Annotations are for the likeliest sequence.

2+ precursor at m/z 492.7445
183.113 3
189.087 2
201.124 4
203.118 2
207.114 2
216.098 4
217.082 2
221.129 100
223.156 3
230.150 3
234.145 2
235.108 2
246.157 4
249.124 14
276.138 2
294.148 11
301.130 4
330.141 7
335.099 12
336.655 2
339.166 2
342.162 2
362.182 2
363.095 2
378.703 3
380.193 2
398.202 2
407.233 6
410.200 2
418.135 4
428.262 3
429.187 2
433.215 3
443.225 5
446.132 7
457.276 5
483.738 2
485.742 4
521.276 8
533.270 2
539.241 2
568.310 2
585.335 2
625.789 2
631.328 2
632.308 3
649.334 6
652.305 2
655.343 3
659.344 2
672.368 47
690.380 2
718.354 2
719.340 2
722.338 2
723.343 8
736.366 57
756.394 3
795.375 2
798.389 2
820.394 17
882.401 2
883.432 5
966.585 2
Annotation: 221.13 = a2, 736.37 = y6, 672.37 = y6-CH4SO, 249.12 = b2, 294.15 = y2, 521.28 = y4, 330.14 = int SQN, 649.33 = y5, 407.23 = y3, 457.28 = y4-CH4SO, 443.23 = int SQNL, 883.43 = y7, 216.10 = int SQ, 230.15 = y2-CH4SO, 632.31 = y5-NH3, 433.22 = y7-H2O(2+), 207.11 = int FS-CO, 585.34 = y5-CH4SO, 235.11 = int FS, 718.35 = y6-H2O, 276.14 = y2-H2O, 719.34 = y6-NH3, 483.74 = precursor-H2O(2+)
Candidate: TFSQNLM[Oxidation]K
ID confidence: 99%
Molecular formula: C42H69N11O14S | Backbone bonds with an ion: 6 of 7 | From protein: Midasin (MDN1, Q12019) | Taxon: Saccharomyces cerevisiae

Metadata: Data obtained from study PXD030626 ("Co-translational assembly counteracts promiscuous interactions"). The sample under study is from Saccharomyces cerevisiae. The sample: material: affinity pull-down eluate. The peptides result from digestion with trypsin. Instrument | Orbitrap Fusion Lumos. Note that fragments of known charge are reported as if singly charged.